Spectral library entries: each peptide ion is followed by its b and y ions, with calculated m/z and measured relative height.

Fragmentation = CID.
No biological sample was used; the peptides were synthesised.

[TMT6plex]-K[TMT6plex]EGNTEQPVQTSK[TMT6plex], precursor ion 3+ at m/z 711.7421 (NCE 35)
358.739	12	b2^2
376.276	8	y1
444.771	10	y6^2
463.308	13	y2
494.795	4	b5^2
508.801	2	y7^2
559.316	27	b6^2
564.355	20	y3
587.428	3	b1
623.346	100	b7^2
671.872	13	b8^2
680.867	14	y10^2
692.414	20	y4
721.406	10	b9^2
773.492	1	b3
785.435	20	b10^2
791.482	5	y5
835.959	1	b11^2
879.475	3	b12^2
887.535	2	b4
888.535	31	y6
988.583	14	b5
1016.594	4	y7
1117.625	5	b6
1145.636	2	y8
1245.684	10	b7
1246.684	4	y9
1441.805	1	b9

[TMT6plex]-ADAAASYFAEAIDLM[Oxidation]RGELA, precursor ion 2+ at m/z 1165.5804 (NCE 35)
416.234	43	b2
487.271	43	b3
558.308	29	b4
629.346	14	b5
716.378	14	b6
805.424	43	y7
879.441	43	b7
920.451	43	y8
971.483	14	b16^2
999.993	43	b17^2
1026.509	57	b8
1033.535	43	y9
1064.515	71	b18^2
1097.547	57	b9
1104.572	43	y10
1121.057	100	b19^2
1226.589	57	b10
1297.626	29	b11
1304.651	14	y12
1410.710	29	b12
1451.720	14	y13
1525.737	100	b13
1638.821	14	b14
1701.815	29	y15

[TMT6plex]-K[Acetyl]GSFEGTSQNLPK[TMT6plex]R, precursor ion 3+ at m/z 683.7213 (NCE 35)
229.152	2	b2^2
266.692	2	y2^2
315.218	6	y3^2
346.202	2	b4^2
371.760	4	y4^2
400.276	23	b1
410.724	1	b5^2
428.782	4	y5^2
439.234	3	b6^2
457.297	9	b2
489.758	4	b7^2
492.811	8	y6^2
532.377	3	y2
533.274	3	b8^2
536.327	10	y7^2
544.329	17	b3
586.851	7	y8^2
597.304	7	b9^2
615.362	67	y9^2
629.430	30	y3
654.325	15	b10^2
691.398	9	b4
710.867	7	b11^2
742.514	6	y4
753.417	11	y11^2
759.393	3	b12^2
796.933	10	y12^2
820.440	38	b5
825.444	100	y13^2
856.557	12	y5
877.462	12	b6
938.022	44	b13^2
978.509	13	b7
984.615	3	y6
1065.541	8	b8
1071.647	5	y7
1172.695	1	y8
1193.600	4	b9
1229.716	3	y9
1307.643	4	b10
1358.759	1	y10
1420.727	5	b11

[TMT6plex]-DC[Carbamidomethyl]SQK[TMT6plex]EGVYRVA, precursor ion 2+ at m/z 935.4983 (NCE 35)
345.197	10	b1
505.228	1	b2
508.288	3	y4
592.260	1	b3
603.813	1	b6^2
632.324	3	b7^2
664.378	24	y6
681.858	9	b8^2
683.388	2	y10^2
720.318	3	b4
763.403	100	y11^2
793.420	2	y7
841.440	26	b10^2
890.974	31	b11^2
1077.576	3	b5
1150.678	3	y8
1206.619	19	b6
1263.640	2	b7
1278.737	2	y9
1362.709	2	b8
1365.769	2	y10
1525.772	7	b9

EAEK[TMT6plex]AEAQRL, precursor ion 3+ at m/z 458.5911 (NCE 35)
201.087	10	b2
244.153	4	y4^2
288.203	9	y2
308.674	3	y5^2
330.130	8	b3
344.193	16	y6^2
379.716	27	b5^2
416.262	27	y3
444.237	27	b6^2
479.756	9	b7^2
487.299	100	y4
522.822	23	y7^2
543.785	1	b8^2
587.343	17	y8^2
616.341	55	y5
621.836	23	b9^2
622.862	14	y9^2
687.378	23	y6
758.425	1	b5
887.467	1	b6

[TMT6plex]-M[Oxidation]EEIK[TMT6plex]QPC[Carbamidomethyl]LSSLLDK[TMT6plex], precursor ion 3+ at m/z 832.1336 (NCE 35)
376.276	100	y1
491.303	20	y2
604.387	40	y3
617.349	60	b6^2
745.891	20	b8^2
802.433	20	b9^2
804.503	60	y5
891.535	40	y6
1059.598	80	y14^2
1261.702	60	y9

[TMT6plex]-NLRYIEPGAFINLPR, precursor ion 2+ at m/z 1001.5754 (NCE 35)
344.213	5	b1
385.256	2	y3
457.297	6	b2
499.299	2	y4
586.835	2	b8^2
612.383	3	y5
613.398	10	b3
622.353	6	b9^2
695.888	15	b10^2
752.430	11	b11^2
759.451	12	y6
773.430	4	y13^2
776.462	4	b4
809.451	55	b12^2
829.972	6	y14^2
830.488	6	y7
865.993	24	b13^2
887.510	2	y8
889.546	8	b5
914.520	9	b14^2
984.562	100	y9
1018.588	74	b6
1113.605	7	y10
1115.641	1	b7
1172.662	2	b8
1226.689	12	y11
1243.700	4	b9
1389.753	24	y12
1390.768	18	b10
1503.852	6	b11
1617.895	9	b12
1730.979	13	b13
1828.032	6	b14

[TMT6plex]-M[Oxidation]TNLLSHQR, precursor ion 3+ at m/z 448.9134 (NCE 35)
175.119	9	y1
220.622	5	y3^2
264.138	9	y4^2
303.178	9	y2
320.680	11	y5^2
377.206	16	b1
434.243	70	y7^2
440.236	100	y3
478.253	5	b2
484.767	7	y8^2
521.781	12	b7^2
527.268	68	y4
585.811	9	b8^2
592.296	20	b3
640.353	23	y5
705.380	32	b4
753.437	4	y6
818.464	5	b5
905.496	2	b6